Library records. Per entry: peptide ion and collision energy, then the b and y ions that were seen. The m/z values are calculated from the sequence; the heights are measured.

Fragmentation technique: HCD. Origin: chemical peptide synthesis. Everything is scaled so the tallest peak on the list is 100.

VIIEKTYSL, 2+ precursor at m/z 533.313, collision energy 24
	132.102 <4> "y1"
	213.160 <48> "b2"
	219.134 <6> "y2"
	326.244 <4> "b3"
	427.237 <16> "y7++"
	455.286 <1> "b4"
	483.779 <4> "y8++"
	611.340 <8> "y5"
	740.383 <23> "y6"
	847.492 <2> "b7"
	853.467 <100> "y7"
	934.524 <3> "b8"
	966.551 <6> "y8"

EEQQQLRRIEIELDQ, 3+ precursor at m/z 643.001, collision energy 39
	147.076 <100> "y1"
	259.092 <6> "b2"
	262.103 <37> "y2"
	387.151 <4> "b3"
	515.210 <3> "b4"
	534.781 <10> "b8++"
	591.323 <5> "b9++"
	655.844 <46> "b10++"
	712.386 <13> "b11++"
	770.926 <1> "y12++"
	776.908 <78> "b12++"
	833.450 <9> "b13++"
	834.955 <3> "y13++"
	890.963 <44> "b14++"
	899.476 <4> "y14++"
	912.453 <3> "b7"

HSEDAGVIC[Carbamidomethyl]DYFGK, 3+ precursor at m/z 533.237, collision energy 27
	147.113 <3> "y1"
	204.134 <10> "y2"
	225.098 <3> "b2"
	270.606 <2> "b5++"
	299.117 <3> "b6++"
	348.651 <4> "b7++"
	351.203 <11> "y3"
	354.141 <1> "b3"
	395.165 <14> "y6++"
	405.193 <2> "b8++"
	451.707 <32> "y7++"
	469.168 <7> "b4"
	514.266 <12> "y4"
	540.205 <5> "b5"
	597.226 <86> "b6"
	629.293 <26> "y5"
	696.295 <100> "b7"
	789.324 <95> "y6"
	809.379 <13> "b8"
	902.408 <44> "y7"
	1001.476 <2> "y8"
	1084.436 <2> "b10"

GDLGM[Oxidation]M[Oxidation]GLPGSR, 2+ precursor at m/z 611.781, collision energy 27
	175.119 <2> "y1"
	262.151 <1> "y2"
	286.140 <2> "b3"
	319.172 <4> "y3"
	343.161 <2> "b4"
	416.225 <100> "y4"
	440.704 <7> "y8++"
	469.215 <11> "y9++"
	490.197 <4> "b5"
	525.757 <17> "y10++"
	529.309 <4> "y5"
	586.331 <15> "y6"
	637.232 <2> "b6"
	694.253 <2> "b7"
	733.366 <11> "y7"
	807.338 <10> "b8"
	880.402 <3> "y8"
	937.423 <7> "y9"